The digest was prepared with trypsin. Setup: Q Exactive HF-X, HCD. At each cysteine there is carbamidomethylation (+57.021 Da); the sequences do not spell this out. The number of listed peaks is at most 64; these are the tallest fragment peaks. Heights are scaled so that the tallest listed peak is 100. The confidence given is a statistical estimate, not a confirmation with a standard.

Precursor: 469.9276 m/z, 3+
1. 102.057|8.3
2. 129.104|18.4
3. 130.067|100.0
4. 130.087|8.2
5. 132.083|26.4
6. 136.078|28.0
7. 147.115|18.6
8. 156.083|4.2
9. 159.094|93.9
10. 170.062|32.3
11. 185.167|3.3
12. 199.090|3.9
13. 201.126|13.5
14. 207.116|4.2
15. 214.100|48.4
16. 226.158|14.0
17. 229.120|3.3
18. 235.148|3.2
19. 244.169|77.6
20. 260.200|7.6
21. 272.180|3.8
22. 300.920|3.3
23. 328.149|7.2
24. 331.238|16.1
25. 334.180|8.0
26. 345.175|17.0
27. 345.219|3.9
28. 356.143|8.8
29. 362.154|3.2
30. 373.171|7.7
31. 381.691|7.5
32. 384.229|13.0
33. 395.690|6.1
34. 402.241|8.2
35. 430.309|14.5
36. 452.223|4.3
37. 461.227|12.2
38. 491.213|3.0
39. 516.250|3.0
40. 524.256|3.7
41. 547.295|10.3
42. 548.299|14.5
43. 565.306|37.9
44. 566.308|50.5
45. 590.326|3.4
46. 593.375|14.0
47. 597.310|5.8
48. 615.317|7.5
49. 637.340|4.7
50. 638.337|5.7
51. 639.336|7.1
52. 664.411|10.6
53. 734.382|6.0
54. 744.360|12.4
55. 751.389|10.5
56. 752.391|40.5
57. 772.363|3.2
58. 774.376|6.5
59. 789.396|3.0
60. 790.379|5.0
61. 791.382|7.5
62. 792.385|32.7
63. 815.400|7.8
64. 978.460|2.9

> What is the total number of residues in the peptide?
Number of residues: 12.

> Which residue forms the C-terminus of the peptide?
Lysine, i.e. K.

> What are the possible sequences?
#1 DLRETEAYVALK (0.99)

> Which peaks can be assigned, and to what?
102.057 → imm E
129.104 → y1-H2O
130.087 → y1-NH3
136.078 → imm Y
147.115 → y1
201.126 → a2
229.120 → b2
260.200 → y2
331.238 → y3
430.309 → y4
590.326 → y10++
593.375 → y5
597.310 → b5-H2O
615.317 → b5
664.411 → y6
744.360 → b6
815.400 → b7
978.460 → b8
Probably co-isolated: WWYGTPK, charge 2, m/z 469.24; its peaks: y2 244.169, y3 345.219, b2 373.171, y4 402.241, y5 565.306, y6 751.389